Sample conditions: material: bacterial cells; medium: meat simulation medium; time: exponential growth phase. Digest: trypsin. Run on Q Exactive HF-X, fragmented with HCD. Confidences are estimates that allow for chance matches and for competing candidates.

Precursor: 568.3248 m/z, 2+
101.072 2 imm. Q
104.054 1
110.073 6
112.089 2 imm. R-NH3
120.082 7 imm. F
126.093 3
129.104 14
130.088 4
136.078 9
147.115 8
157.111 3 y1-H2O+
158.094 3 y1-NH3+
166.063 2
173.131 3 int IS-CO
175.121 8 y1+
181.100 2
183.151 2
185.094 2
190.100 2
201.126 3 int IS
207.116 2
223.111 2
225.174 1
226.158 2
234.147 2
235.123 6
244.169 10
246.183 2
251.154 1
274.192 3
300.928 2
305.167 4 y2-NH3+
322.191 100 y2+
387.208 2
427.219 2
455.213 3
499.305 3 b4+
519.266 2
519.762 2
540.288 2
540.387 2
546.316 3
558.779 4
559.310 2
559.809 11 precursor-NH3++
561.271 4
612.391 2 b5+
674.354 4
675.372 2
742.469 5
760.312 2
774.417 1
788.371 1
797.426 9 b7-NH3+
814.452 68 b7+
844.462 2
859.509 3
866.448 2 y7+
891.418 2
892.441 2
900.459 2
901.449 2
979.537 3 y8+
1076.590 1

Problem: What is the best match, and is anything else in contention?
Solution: RLTQISDFR
Confidence: confident, 99%

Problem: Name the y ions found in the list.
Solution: y1, y2, y7 and y8.

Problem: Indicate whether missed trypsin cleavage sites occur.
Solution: 1 found, after R1.

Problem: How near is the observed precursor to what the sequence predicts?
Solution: With a calculated m/z of 568.3146, the error comes to +18.0 ppm.

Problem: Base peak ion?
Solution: The ion observed at m/z 322.191 is y2+. It represents the last 2 residues (FR), charge 1+.